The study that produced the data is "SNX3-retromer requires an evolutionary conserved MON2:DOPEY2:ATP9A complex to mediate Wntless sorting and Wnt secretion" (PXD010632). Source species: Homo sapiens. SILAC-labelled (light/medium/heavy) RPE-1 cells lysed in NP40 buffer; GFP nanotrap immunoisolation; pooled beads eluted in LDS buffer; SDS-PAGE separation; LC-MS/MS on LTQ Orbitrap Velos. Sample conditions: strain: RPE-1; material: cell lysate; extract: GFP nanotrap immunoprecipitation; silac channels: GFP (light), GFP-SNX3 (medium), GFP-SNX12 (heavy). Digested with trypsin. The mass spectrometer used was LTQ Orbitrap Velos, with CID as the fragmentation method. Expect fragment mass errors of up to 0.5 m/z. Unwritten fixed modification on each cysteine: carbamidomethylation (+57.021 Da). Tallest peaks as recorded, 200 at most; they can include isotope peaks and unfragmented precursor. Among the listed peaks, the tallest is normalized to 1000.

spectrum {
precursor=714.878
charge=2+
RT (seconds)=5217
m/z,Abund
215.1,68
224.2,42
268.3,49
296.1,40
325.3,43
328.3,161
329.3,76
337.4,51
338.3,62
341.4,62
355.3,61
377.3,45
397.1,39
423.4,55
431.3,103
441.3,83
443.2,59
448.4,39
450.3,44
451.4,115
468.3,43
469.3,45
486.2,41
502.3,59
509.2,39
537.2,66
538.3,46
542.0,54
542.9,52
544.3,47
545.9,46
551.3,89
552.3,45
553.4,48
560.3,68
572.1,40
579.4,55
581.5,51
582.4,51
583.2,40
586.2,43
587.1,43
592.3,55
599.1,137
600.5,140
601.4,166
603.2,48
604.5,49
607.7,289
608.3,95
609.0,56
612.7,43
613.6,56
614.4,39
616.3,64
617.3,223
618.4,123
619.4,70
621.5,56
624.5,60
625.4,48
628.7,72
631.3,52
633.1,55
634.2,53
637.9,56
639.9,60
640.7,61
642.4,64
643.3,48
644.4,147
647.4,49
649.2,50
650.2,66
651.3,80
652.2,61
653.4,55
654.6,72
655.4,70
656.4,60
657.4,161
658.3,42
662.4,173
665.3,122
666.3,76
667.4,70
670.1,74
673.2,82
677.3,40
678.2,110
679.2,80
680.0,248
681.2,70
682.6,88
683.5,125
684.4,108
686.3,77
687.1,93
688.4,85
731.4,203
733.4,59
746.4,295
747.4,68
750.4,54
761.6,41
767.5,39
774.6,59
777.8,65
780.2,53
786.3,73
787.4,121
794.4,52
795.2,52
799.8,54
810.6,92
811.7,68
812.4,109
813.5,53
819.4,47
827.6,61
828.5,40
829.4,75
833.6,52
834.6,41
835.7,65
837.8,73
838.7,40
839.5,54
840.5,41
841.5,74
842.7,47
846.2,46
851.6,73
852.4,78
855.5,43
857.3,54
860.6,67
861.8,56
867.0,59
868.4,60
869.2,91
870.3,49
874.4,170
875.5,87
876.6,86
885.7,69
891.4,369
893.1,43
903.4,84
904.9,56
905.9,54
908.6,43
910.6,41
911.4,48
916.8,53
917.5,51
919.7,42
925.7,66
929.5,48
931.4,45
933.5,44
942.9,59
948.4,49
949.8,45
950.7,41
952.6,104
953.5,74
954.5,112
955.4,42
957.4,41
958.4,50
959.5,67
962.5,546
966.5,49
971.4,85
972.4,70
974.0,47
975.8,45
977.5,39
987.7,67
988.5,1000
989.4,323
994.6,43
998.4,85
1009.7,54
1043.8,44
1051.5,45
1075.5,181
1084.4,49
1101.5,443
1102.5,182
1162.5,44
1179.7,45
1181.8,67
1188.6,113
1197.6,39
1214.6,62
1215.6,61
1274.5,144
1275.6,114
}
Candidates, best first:
1. DVIINQEGEYIK(+8.01) (prob. 99%)
Mods: a heavy SILAC label on K12; Calculated monoisotopic mass: 1427.7388 Da; Backbone bonds with an ion: 10 of 11; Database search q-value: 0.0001; Source protein: Echinoderm microtubule-associated protein-like 4 (EML4, Q9HC35); Protein positions: 217-228; Taxon: Homo sapiens; Measured neutral mass: 1427.741 Da; Order not fixed by the main ion series: Y10-I11
Explained peaks: 988.5 = y8, 1101.5 = y9, 989.4 = y8 13C, 746.4 = y6, 617.3 = y5, 1102.5 = y9 13C, 874.4 = y7, 328.3 = b3, 657.4 = y11^2, 1274.5 = b11, 683.5 = b6, 665.3 = b6-18, 1275.6 = b11 13C, 812.4 = b7, 431.3 = y3, 551.3 = y9^2, 875.5 = y7 13C, 998.4 = b9, 971.4 = y8-17, 441.3 = b4, 747.4 = y6 13C, 560.3 = y4, 215.1 = b2, 1214.6 = y10, 813.5 = b7 13C, 794.4 = b7-18